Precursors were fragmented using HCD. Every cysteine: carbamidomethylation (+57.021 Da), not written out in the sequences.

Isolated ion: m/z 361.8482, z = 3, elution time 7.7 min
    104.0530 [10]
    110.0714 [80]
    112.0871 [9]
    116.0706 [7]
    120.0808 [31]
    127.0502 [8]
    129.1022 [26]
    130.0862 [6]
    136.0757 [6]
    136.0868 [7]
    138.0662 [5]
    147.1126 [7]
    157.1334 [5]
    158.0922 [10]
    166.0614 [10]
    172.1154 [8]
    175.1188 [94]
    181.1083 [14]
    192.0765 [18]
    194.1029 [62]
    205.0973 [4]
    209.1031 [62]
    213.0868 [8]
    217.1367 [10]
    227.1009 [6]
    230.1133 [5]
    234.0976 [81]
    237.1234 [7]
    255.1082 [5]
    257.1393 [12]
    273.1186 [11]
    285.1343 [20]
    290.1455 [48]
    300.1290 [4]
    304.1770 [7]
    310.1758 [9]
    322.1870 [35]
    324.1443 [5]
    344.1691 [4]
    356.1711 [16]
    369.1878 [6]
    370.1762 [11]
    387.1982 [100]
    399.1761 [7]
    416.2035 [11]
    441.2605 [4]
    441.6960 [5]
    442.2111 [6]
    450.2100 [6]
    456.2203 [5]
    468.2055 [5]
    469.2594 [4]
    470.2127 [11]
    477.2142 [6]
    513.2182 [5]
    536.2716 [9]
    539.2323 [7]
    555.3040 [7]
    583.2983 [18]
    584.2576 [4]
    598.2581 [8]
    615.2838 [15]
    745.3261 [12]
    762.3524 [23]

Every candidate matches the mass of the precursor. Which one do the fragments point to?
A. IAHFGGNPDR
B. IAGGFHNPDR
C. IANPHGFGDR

Answer: A

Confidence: 0.99
Explained peaks:
imm H: 110.0714
imm R-NH3: 112.0871
imm F: 120.0808
a2: 157.1334
y1-NH3: 158.0922
y1: 175.1188
AH-CO internal: 181.1083
y3++: 194.1029
FG internal: 205.0973
AH internal: 209.1031
PD internal: 213.0868
HF-CO internal: 257.1393
y2-NH3: 273.1186
HF internal: 285.1343
y2: 290.1455
b3-H2O: 304.1770
b3: 322.1870
precursor-NH3+++: 356.1711
y3-H2O: 369.1878
y3-NH3: 370.1762
y3: 387.1982
HFGG internal: 399.1761
a4: 441.2605
y8-NH3++: 441.6960
y8++: 450.2100
b4: 469.2594
y9-NH3++: 477.2142
a6: 555.3040
b6: 583.2983
y6-NH3: 598.2581
y6: 615.2838
y7-NH3: 745.3261
y7: 762.3524